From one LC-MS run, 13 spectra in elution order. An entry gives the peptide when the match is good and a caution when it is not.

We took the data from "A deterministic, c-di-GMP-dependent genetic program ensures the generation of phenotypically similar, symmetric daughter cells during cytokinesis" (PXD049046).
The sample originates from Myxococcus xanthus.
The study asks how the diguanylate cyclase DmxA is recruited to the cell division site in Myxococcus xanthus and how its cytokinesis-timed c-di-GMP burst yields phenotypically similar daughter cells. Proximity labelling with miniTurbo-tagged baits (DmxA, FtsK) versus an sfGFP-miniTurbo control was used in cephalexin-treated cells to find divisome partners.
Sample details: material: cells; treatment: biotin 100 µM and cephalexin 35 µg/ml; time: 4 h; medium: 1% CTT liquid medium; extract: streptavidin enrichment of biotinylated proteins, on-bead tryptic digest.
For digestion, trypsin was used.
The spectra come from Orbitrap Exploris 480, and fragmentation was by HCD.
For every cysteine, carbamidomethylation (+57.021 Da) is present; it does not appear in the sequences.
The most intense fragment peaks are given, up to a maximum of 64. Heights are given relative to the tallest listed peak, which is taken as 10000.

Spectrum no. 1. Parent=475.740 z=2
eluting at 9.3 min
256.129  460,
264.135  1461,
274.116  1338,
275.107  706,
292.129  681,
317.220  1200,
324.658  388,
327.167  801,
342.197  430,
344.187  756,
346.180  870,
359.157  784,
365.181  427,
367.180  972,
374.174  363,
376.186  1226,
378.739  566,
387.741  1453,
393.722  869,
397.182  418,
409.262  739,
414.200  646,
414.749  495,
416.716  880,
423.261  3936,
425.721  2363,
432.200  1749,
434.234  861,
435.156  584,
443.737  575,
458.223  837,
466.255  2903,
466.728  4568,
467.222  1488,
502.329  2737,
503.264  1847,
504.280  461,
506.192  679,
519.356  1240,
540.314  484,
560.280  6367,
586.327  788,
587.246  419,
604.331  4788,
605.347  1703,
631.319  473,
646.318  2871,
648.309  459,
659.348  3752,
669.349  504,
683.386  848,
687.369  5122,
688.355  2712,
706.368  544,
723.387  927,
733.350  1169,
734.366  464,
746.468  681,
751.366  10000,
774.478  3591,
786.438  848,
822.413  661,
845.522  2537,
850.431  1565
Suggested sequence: no reliable match
Some peaks fit a peptide that may have been co-isolated: VVM[Oxidation]TADAVK/2 at m/z 475.26, with y3 317.220, b3 346.180, y6 604.331, y7 751.366, y8 850.431

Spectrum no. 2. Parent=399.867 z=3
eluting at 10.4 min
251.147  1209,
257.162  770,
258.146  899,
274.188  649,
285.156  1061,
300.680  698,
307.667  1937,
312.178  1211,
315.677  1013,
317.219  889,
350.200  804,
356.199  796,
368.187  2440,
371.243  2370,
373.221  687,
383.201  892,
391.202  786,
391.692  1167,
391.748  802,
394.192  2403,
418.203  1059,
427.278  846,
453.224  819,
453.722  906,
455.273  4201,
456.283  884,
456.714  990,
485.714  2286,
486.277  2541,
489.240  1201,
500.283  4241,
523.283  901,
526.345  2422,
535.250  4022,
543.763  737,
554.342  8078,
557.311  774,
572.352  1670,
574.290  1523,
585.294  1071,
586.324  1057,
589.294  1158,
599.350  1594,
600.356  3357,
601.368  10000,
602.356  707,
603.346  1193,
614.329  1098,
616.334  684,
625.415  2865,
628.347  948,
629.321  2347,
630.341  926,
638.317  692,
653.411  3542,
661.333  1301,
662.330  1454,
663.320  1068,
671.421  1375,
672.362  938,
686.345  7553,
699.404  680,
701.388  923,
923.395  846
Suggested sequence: unassigned

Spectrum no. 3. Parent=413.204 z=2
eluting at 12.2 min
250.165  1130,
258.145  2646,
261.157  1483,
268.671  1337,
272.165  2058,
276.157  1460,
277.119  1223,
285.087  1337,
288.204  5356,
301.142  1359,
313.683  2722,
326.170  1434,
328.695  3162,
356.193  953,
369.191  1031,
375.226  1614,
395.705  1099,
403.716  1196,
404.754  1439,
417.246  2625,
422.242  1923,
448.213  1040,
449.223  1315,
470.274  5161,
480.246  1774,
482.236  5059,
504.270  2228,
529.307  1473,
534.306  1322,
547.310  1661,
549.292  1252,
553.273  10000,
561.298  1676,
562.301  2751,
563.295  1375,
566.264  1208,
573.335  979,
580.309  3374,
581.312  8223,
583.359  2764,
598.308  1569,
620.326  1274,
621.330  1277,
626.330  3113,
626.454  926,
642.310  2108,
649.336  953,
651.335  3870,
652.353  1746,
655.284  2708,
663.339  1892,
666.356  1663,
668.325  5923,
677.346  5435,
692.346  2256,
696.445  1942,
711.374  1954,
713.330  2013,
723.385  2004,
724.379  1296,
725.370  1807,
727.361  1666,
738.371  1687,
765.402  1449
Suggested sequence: SSFEVEK
Conf.: very likely
Also possible: none in contention
Peak identities:
- 276.157: y2
- 375.226: y3
- 504.270: y4
- 651.335: y5
- 326.170: y5^2
- 738.371: y6
- 258.145: y2-H2O

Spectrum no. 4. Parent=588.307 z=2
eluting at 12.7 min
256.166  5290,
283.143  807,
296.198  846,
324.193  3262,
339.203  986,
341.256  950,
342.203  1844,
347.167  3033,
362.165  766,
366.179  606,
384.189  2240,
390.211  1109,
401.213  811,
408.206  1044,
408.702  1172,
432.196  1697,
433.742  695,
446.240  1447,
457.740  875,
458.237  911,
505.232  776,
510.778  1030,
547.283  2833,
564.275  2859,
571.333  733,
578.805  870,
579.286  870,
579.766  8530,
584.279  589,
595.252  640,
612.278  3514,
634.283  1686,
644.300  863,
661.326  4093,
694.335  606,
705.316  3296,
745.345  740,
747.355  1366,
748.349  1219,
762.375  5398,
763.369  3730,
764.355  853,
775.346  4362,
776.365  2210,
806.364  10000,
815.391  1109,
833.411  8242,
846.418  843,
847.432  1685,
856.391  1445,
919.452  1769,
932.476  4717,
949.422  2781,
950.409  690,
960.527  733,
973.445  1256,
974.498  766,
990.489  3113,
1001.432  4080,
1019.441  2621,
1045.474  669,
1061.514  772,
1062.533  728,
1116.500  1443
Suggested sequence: no confident match
Some peaks fit a peptide that may have been co-isolated: RYYEYPER/2 at m/z 588.28, with y3 401.213, y4 564.275, b4 612.278, b5 775.346, b7 1001.432, y7 1019.441

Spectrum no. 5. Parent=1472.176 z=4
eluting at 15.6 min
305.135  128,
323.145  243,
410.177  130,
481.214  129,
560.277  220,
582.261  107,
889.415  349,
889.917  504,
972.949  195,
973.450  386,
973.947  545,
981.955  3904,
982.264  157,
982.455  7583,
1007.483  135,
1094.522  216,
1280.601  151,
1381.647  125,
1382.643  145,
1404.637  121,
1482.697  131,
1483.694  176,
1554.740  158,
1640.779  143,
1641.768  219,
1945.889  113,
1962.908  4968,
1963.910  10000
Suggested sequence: no reliable match

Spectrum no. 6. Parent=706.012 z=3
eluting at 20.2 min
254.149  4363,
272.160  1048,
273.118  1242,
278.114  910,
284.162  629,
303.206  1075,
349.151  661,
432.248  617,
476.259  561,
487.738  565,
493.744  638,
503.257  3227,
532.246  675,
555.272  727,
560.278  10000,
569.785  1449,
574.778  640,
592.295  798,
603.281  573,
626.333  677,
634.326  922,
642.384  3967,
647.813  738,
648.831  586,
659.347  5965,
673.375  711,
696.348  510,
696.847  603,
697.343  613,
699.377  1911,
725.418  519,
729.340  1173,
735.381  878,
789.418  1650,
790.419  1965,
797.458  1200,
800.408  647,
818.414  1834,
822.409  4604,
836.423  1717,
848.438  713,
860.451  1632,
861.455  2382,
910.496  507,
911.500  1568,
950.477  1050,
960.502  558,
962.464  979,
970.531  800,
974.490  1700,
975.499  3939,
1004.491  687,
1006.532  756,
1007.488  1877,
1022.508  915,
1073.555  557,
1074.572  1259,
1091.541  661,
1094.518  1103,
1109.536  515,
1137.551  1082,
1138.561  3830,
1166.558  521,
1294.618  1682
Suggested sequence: none found

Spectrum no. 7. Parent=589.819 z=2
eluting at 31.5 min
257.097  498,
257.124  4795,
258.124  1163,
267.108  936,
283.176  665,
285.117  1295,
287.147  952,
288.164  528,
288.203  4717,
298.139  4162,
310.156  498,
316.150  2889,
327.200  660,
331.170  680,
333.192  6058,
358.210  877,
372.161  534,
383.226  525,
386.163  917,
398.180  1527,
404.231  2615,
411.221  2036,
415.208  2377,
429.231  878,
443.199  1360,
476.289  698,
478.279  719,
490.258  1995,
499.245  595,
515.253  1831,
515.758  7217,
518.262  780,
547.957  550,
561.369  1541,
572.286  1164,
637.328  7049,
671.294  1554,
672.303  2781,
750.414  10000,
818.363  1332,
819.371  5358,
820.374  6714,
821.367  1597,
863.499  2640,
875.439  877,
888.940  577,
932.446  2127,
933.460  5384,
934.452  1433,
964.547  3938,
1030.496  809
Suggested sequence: DVTILFSDIR
Conf.: very likely
Also possible: none in contention
Peak identities:
- 288.203: y2
- 490.258: y4
- 637.328: y5
- 750.414: y6
- 863.499: y7
- 964.547: y8
- 316.150: b3
- 429.231: b4
- 298.139: b3-H2O
- 411.221: b4-H2O

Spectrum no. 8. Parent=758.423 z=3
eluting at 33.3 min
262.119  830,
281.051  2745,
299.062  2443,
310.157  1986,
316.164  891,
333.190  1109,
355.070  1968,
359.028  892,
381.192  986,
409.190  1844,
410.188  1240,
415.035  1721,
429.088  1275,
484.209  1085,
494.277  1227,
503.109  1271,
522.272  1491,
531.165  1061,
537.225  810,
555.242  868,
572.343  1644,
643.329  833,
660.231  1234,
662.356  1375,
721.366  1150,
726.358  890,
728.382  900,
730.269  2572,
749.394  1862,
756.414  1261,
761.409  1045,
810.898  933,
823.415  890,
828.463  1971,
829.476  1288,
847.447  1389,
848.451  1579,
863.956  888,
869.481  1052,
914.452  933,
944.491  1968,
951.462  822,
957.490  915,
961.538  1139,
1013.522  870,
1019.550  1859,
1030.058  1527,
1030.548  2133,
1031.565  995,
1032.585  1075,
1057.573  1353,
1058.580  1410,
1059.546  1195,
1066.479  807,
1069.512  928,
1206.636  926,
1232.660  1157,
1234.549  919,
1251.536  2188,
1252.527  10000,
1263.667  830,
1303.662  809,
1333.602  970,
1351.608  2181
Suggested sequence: unknown

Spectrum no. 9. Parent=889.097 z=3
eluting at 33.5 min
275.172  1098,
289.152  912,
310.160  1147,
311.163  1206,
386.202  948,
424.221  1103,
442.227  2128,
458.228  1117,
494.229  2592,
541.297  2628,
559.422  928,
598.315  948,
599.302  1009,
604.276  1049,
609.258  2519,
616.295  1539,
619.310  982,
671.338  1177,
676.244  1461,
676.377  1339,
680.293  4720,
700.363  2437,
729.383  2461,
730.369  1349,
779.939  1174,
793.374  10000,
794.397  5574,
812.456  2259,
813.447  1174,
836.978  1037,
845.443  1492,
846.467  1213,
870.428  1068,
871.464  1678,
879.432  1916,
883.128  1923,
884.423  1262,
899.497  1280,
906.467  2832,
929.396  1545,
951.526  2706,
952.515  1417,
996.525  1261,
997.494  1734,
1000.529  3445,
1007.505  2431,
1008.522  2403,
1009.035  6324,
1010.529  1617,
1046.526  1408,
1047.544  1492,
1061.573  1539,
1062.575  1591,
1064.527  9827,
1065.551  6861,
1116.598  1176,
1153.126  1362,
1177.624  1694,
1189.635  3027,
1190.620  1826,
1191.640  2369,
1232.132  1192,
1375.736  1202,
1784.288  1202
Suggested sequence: no reliable match
Some peaks fit a peptide that may have been co-isolated: EIAQVGTISANGDETIGTIIADAM[Oxidation]EK/3 at m/z 888.44, with b4 442.227, y4 494.229, b5 541.297, y5 609.258, y6 680.293, y7 793.374, b8 812.456, y9 1007.505, y10 1064.527

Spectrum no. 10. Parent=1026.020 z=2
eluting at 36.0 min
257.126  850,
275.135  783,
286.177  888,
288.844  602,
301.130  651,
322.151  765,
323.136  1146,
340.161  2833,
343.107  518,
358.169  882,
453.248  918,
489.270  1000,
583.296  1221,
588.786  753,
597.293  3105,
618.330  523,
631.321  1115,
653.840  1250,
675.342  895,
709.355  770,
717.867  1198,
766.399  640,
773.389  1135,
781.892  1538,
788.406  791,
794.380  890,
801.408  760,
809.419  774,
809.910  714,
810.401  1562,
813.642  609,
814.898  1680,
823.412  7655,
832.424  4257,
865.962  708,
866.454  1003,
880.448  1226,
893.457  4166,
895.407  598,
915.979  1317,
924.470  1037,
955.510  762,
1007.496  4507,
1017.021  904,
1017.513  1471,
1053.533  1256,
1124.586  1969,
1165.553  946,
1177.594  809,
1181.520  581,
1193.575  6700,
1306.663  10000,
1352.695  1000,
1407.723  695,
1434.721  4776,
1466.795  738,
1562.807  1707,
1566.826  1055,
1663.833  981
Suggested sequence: no reliable match

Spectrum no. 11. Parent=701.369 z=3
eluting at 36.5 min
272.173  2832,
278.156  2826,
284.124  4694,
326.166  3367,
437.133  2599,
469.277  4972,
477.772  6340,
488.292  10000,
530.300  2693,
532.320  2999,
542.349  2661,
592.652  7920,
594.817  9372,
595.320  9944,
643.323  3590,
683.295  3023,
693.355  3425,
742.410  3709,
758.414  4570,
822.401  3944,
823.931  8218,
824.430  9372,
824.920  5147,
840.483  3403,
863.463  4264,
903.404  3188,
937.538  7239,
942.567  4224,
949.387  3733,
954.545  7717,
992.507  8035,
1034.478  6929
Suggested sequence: unknown

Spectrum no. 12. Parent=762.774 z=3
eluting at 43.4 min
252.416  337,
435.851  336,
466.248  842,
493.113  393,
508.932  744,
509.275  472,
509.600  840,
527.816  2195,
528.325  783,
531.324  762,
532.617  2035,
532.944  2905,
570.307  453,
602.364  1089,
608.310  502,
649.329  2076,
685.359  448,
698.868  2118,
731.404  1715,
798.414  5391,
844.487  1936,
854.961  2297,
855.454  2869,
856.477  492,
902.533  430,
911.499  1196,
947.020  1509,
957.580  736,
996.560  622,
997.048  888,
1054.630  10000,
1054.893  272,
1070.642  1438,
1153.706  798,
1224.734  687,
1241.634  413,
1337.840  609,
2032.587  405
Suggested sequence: not identified

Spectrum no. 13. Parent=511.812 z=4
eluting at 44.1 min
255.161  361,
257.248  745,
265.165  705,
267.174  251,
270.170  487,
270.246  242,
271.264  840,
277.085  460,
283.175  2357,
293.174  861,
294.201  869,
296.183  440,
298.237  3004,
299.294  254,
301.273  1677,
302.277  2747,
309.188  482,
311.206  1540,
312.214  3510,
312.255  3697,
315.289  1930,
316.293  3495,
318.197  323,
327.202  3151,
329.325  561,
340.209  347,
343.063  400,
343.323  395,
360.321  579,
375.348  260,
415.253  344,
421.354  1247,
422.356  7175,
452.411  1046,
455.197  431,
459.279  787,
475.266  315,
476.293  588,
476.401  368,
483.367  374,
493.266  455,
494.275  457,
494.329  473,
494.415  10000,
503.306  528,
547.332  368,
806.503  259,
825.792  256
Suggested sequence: no peptide assigned